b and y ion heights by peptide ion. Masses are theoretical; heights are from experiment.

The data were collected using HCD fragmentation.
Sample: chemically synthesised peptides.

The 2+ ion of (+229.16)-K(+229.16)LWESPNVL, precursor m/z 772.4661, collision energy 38
132.102 1 [y1], 231.170 4 [y2], 442.266 8 [y4], 508.321 53 [b4^2+], 529.298 1 [y5],
551.837 60 [b5^2+], 587.428 20 [b1], 600.363 10 [b6^2+], 657.385 100 [b7^2+], 700.512 12 [b2],
706.919 12 [b8^2+], 886.591 7 [b3], 1015.634 16 [b4], 1102.666 12 [b5], 1313.762 4 [b7]

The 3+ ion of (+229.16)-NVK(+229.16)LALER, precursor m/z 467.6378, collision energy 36
175.119 100 [y1], 304.162 4 [y2], 344.213 17 [b1], 400.773 34 [b3^2+], 417.246 5 [y3],
457.315 43 [b4^2+], 479.816 10 [y6^2+], 488.283 9 [y4], 492.834 90 [b5^2+], 529.350 12 [y7^2+],
549.376 45 [b6^2+], 601.367 9 [y5], 613.897 60 [b7^2+], 800.539 1 [b3], 913.624 1 [b4],
958.625 1 [y6], 984.661 1 [b5]

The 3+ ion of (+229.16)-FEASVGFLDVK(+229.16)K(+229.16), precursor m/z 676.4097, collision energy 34
367.270 4 [y2^2+], 376.276 11 [y1], 377.239 9 [b1], 416.805 100 [y3^2+], 474.318 11 [y4^2+],
506.281 14 [b2], 530.860 7 [y5^2+], 577.318 6 [b3], 604.394 4 [y6^2+], 632.905 12 [y7^2+],
664.350 8 [b4], 682.439 6 [y8^2+], 725.955 9 [y9^2+], 733.534 6 [y2], 761.474 12 [y10^2+],
763.419 6 [b5], 820.440 6 [b6], 825.995 11 [y11^2+], 826.477 12 [b11^2+], 832.602 3 [y3],
947.629 5 [y4], 967.509 4 [b7], 1060.713 1 [y5], 1080.593 2 [b8], 1195.620 11 [b9],
1264.803 2 [y7]

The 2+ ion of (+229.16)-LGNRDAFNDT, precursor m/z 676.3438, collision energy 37
120.066 3 [y1], 235.092 4 [y2], 343.254 11 [b1], 349.135 2 [y3], 393.227 50 [b5^2+],
400.276 3 [b2], 428.746 5 [b6^2+], 502.280 7 [b7^2+], 514.319 4 [b3], 559.301 19 [b8^2+],
616.815 100 [b9^2+], 785.447 1 [b5], 1009.433 6 [y9], 1117.595 1 [b8]

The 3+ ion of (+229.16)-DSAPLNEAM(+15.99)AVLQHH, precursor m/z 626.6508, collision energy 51
156.077 50 [y1], 293.136 7 [y2], 345.197 26 [b1], 421.194 1 [y3], 432.229 50 [b2],
503.266 100 [b3], 534.278 2 [y4], 600.319 12 [b4], 713.403 15 [b5], 827.446 6 [b6],
956.489 1 [b7]

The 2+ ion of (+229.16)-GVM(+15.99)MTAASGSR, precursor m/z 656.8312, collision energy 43
175.119 100 [y1], 262.151 11 [y2], 287.192 94 [b1], 319.172 24 [y3], 386.260 69 [b2],
406.204 19 [y4], 477.242 18 [y5], 533.295 20 [b3], 548.279 58 [y6], 649.326 56 [y7],
664.336 8 [b4], 765.384 8 [b5], 780.367 36 [y8], 1051.511 4 [b9]

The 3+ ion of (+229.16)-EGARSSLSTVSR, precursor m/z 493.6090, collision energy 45
175.119 100 [y1], 262.151 20 [y2], 322.190 18 [b4^2+], 359.213 25 [b1], 361.219 15 [y3],
365.706 5 [b5^2+], 409.222 14 [b6^2+], 416.234 34 [b2], 462.267 24 [y4], 465.764 11 [b7^2+],
487.271 40 [b3], 496.778 3 [y9^2+], 509.280 24 [b8^2+], 549.299 70 [y5], 559.804 16 [b9^2+],
560.807 18 [y11^2+], 609.338 4 [b10^2+], 662.383 28 [y6], 749.415 20 [y7], 817.437 4 [b6],
836.447 31 [y8], 1017.553 4 [b8], 1118.600 4 [b9]

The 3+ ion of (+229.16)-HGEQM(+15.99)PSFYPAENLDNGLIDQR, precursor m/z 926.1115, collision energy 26
303.178 67 [y2], 341.180 17 [b4^2+], 414.697 67 [b5^2+], 418.204 25 [y3], 463.224 17 [b6^2+],
506.740 58 [b7^2+], 531.289 25 [y4], 580.274 50 [b8^2+], 661.805 67 [b9^2+], 681.352 25 [b4],
701.394 17 [y6], 727.865 100 [y13^2+], 745.850 8 [b11^2+], 809.397 33 [y14^2+], 810.372 17 [b12^2+],
815.437 25 [y7], 828.387 75 [b5], 867.393 17 [b13^2+], 923.935 8 [b14^2+], 930.464 50 [y8],
974.974 17 [y17^2+], 981.449 8 [b15^2+], 1043.548 17 [y9], 1157.591 25 [y10], 1159.540 25 [b8],
1286.634 17 [y11], 1322.604 42 [b9], 1357.671 8 [y12], 1454.723 67 [y13]

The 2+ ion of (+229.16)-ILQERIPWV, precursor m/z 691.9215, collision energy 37
118.086 1 [y1], 304.166 20 [y2], 343.254 51 [b1], 401.218 42 [y3], 435.274 100 [b5^2+],
456.338 29 [b2], 491.816 15 [b6^2+], 514.302 6 [y4], 540.342 14 [b7^2+], 584.397 31 [b3],
633.382 18 [b8^2+], 670.404 19 [y5], 713.440 19 [b4], 799.446 7 [y6], 869.541 9 [b5],
927.505 16 [y7], 982.625 4 [b6], 1040.589 41 [y8]

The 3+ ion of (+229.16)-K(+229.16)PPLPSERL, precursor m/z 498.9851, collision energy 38
132.102 5 [y1], 288.203 14 [y2], 294.218 100 [b1^2+], 301.169 3 [y5^2+], 342.744 22 [b2^2+],
391.270 2 [b3^2+], 406.237 3 [y7^2+], 417.246 2 [y3], 447.812 65 [b4^2+], 454.764 23 [y8^2+],
496.339 2 [b5^2+], 504.278 4 [y4], 539.855 15 [b6^2+], 587.428 30 [b1], 601.330 51 [y5],
604.376 20 [b7^2+], 714.414 5 [y6], 811.467 22 [y7], 894.618 2 [b4], 908.520 72 [y8]